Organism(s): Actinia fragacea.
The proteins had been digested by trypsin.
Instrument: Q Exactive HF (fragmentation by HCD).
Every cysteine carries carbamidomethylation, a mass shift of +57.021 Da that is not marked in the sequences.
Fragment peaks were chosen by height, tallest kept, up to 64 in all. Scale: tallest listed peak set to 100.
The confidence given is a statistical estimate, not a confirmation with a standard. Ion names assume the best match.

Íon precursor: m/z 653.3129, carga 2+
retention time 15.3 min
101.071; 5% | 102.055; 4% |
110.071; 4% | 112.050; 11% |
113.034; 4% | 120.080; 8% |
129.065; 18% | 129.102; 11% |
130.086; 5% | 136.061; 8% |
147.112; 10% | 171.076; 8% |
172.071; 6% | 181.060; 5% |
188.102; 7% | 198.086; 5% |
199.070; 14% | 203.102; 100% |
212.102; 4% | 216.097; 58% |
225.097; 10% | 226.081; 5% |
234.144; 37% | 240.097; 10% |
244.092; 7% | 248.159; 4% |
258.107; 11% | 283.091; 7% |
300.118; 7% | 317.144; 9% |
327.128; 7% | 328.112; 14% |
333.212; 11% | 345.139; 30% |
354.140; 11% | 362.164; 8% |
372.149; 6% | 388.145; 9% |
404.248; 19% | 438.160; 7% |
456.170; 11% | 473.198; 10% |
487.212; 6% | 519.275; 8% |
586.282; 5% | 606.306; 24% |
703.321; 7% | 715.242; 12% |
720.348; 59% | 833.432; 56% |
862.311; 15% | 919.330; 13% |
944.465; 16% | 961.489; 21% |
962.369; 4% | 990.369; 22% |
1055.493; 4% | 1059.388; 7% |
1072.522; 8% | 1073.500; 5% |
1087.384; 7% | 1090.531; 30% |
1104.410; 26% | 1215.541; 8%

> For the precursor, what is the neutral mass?
Subtract 1.00728 from the m/z and multiply the result by 2: 1304.611 Da.

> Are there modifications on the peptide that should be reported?
No.

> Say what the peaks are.
Q immonium 101.07, E immonium 102.06, y1-18 129.10, y1-17 130.09, y1 147.11, a2 188.10, b2-18 198.09, b2-17 199.07, b2 216.10, int NE-18 226.08, y2 234.14, int EQ-18 240.10, int NE 244.09, int EQ 258.11, a3 317.14, b3-18 327.13, b3-17 328.11, y3 333.21, b3 345.14, int NEQ-18 354.14, int NEQ 372.15, int NSDA 388.15, y4 404.25, b4-17 456.17, b4 473.20, y5 519.28, b5 586.28, y6 606.31, y7-17 703.32, y7 720.35, y8 833.43, y9-17 944.47, y9 961.49, y10-18 1072.52, y10-17 1073.50, y10 1090.53

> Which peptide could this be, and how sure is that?
- TNEQLNSDAVSK [secure]